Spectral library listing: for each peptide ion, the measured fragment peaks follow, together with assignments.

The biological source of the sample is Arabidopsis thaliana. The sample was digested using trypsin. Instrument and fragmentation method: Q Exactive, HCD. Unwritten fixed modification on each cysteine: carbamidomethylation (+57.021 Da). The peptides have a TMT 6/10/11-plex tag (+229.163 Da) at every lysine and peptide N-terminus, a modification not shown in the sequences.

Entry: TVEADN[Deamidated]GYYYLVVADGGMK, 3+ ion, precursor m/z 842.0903
110.071[3] 119.049[3] 120.059[2] 120.080[3] 136.063[2]
136.075[100](imm(Y)) 138.178[1] 173.055[1](internal-N[Deamidated]G) 175.118[2] 183.150[2]
199.143[2](internal-VV) 213.158[1](internal-LV) 226.720[12] 230.168[14](cleaved tag) 248.181[4]
249.159[2](internal-YL-CO) 277.154[2](internal-YL) 299.138[4](internal-YY-CO) 327.134[3](internal-YY) 343.254[2]
376.273[17](y1) 400.820[1] 430.281[2](b2) 459.222[4] 492.303[2]
507.315[6](y2) 517.749[2] 527.255[1] 537.773[2] 540.752[6]
559.329[4](b3) 564.337[8](y3) 608.285[1] 616.097[1] 620.384[1]
621.356[25](y4) 622.787[2] 630.363[5](b4) 662.342[3] 688.421[1]
728.408[2] 736.382[17](y5) 745.389[11](b5) 789.422[2] 807.419[19](y6)
807.588[2] 860.416[9](b6) 906.483[12](y7) 907.498[5](y7 isotope) 917.438[27](b7)
1005.543[6] 1006.566[2] 1018.978[1] 1052.498[3](a8) 1062.496[3](b8-H2O)
1079.515[2] 1080.501[34](b8) 1191.036[1] 1215.573[4](a9) 1216.554[1]
1225.570[1] 1243.566[25](b9) 1406.628[9](b10) 1519.706[2](b11)
ID confidence: confident, 99%

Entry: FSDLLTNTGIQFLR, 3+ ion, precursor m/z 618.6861
120.080[26](imm(F)) 143.118[6] 158.091[5](y1-NH3) 159.091[5] 169.133[8]
171.112[5] 175.118[29](y1) 212.139[6] 216.097[10] 226.702[10]
226.735[16] 230.169[23](cleaved tag) 263.100[5] 284.163[12] 299.171[5](internal-GIQ)
343.254[8] 359.210[10] 373.151[6] 376.273[16] 416.247[12]
435.268[11](y3) 444.294[11] 456.336[8] 464.270[4](b2) 470.270[9]
472.295[17] 488.175[9] 493.277[7](y13+++) 515.315[34] 546.309[6](y4-NH3)
550.299[4] 562.351[9] 563.327[22](y4) 567.322[41] 579.295[100](b3)
585.378[17] 586.388[7] 614.384[35] 640.412[40] 642.401[21]
664.385[6](a4) 676.412[8](y5) 692.379[60](b4) 713.437[18] 727.465[13]
733.432[30](y6) 734.445[10](y6 isotope) 737.428[14] 755.440[5] 789.467[6]
805.467[21](b5) 834.483[12](y7) 888.501[6](b6-H2O) 904.494[51] 930.512[5](y8-H2O)
931.507[7](y8-NH3) 948.527[14](y8) 1017.573[15] 1018.590[7] 1030.527[6]
1031.548[9](y9-H2O) 1049.572[8](y9) 1127.586[6] 1173.667[6]
ID confidence: probable, 90%

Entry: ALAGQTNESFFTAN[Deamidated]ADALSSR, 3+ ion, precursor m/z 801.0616
110.071[8] 120.080[100](imm(F)) 175.119[22](y1) 199.071[7] 207.113[6]
216.097[12](internal-TN) 226.082[6](internal-NE-H2O) 226.703[16] 226.735[23] 230.169[40](cleaved tag)
244.092[6](internal-NE) 248.180[22] 262.149[7](y2) 301.206[8](b1) 313.114[8]
349.182[14](y3) 376.274[11] 377.226[9] 377.725[12] 414.289[21](b2)
434.246[7] 462.264[6](y4) 485.329[36](b3) 507.771[13] 510.277[6]
533.302[43](y5) 534.298[16](y5 isotope) 542.350[22](b4) 558.341[21] 559.376[11]
631.330[8] 642.419[8](a5) 643.408[9] 648.328[12](y6) 661.387[13]
670.406[53](b5) 688.414[7] 689.384[39] 719.365[29](y7) 730.409[9]
731.396[12] 753.447[9](b6-H2O) 761.857[9] 771.450[28](b6) 774.458[9]
802.891[9] 818.402[10] 834.391[28](y8) 885.493[10](b7) 905.424[20](y9)
1006.481[24](y10) 1014.537[11](b8) 1083.553[14](b9-H2O) 1084.561[16](b9-NH3) 1101.587[6](b9)
1102.583[12] 1153.547[16](y11) 1154.544[18](y11 isotope) 1155.574[8] 1169.490[6]
1300.631[6](y12) 1301.609[6] 1446.672[9] 2445.888[8]
ID confidence: confident, 99%

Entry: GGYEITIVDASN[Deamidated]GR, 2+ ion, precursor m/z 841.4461
110.073[7] 158.096[6](y1-NH3) 175.122[16](y1) 201.638[5] 226.711[50]
226.741[12] 227.102[6] 230.173[24](cleaved tag) 232.144[100](y2) 248.185[8]
273.217[7] 287.197[6](b1) 301.165[7] 335.156[16] 345.201[7]
347.173[14](y3) 376.277[6] 471.790[5] 479.284[5] 505.241[33](y5)
595.218[5] 608.342[8](a4) 636.330[29](b4) 637.352[6] 749.420[19](b5)
806.464[8] 832.453[10] 850.464[22](b6) 963.557[10](b7) 1062.621[7](b8)
1177.652[15](b9) 1266.958[5] 1293.634[5] 1336.661[9] 1450.748[9](b12)
1523.806[6] 1524.768[10] 1526.740[7] 1527.716[6]
ID confidence: confident, 99%

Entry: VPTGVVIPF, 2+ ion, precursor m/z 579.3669
120.082[13](imm(F)) 226.698[16] 226.728[100] 230.173[15](cleaved tag) 238.118[9]
263.141[81](y2) 301.250[19](a1) 329.243[26](b1) 376.282[14] 388.281[11]
416.275[21] 584.369[29](b4) 617.393[9] 655.232[9] 683.438[66](b5)
782.507[30](b6) 811.663[10] 895.606[11] 962.284[10]
ID confidence: confident, 99%